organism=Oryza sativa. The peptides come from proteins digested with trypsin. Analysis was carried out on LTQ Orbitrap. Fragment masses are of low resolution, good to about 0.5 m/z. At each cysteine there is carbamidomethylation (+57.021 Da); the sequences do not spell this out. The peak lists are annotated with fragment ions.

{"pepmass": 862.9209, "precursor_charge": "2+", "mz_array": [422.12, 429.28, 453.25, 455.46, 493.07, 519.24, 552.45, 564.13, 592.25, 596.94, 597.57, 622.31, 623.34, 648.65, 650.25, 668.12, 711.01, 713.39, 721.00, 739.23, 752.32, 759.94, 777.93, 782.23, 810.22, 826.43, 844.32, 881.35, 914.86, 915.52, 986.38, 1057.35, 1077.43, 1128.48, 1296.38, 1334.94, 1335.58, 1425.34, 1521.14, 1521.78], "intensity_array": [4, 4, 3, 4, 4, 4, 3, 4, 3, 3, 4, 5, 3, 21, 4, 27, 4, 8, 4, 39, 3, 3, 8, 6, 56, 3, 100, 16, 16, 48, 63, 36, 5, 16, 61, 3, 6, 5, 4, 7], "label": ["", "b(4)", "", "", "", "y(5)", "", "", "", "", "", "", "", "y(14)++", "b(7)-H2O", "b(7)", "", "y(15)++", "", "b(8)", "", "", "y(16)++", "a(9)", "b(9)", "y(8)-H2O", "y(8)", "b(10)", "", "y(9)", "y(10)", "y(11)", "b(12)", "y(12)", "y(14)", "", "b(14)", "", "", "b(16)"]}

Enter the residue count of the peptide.
It has 18 residues.

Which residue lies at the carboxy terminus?
Lysine (K)

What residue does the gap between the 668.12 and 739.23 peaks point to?
Measured gap 71.11 versus residue mass 71.04: a match to alanine (A).

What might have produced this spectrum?
* AVEEPAAAAAPVEEGEGK [0.99]

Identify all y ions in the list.
y5, y8, y9, y10, y11, y12, y14, y15 and y16.

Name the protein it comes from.
Os02g0715400 protein (Os02g0715400, Q0DY48), residues 69 to 86.

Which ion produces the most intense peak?
Peak at m/z 844.32, assigned y(8): the last 8 residues (PVEEGEGK), charge 1+.

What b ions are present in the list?
b4, b7, b8, b9, b10, b12, b14 and b16.